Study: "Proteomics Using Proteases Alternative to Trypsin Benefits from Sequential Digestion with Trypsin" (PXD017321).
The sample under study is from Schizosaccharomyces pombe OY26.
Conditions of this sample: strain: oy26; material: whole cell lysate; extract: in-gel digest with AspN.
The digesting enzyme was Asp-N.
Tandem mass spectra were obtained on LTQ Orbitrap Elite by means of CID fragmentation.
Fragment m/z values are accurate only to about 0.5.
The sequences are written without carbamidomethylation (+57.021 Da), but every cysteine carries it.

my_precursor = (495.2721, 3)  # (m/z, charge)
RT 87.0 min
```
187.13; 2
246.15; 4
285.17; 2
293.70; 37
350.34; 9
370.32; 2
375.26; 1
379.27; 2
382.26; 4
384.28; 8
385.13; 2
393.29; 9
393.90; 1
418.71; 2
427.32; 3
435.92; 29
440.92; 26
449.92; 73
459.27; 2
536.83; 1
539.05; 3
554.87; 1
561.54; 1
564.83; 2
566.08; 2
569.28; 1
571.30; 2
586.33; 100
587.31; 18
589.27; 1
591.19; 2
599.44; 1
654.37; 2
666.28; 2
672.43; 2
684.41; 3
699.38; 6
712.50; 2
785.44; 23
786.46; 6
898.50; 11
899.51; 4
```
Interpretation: DRLWTLLPNEAR
Assignment confidence: 0.99
Next best: n/a
Modifications: none
Formula: C66H106N20O19
Theoretical neutral mass: 1482.7943 Da
Bond coverage: 4 of 11
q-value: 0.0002
Source protein: Large ribosomal subunit protein uL15A (rpl2802, P36585)
Location: 76-87
Residues whose order the peaks leave open: D1-T5, P8-E10, A11-R12
Identified fragments: 586.33: y(5), 449.92: b(7)²⁺, 293.70: y(5)²⁺, 440.92: b(7)-H2O²⁺, 785.44: b(6), 587.31: y(5) M+1, 898.50: b(7), 350.34: y(6)²⁺, 393.29: b(6)²⁺, 384.28: b(6)-H2O²⁺, 786.46: b(6) M+1, 699.38: y(6), 899.51: b(7) M+1, 246.15: y(2), 672.43: b(5)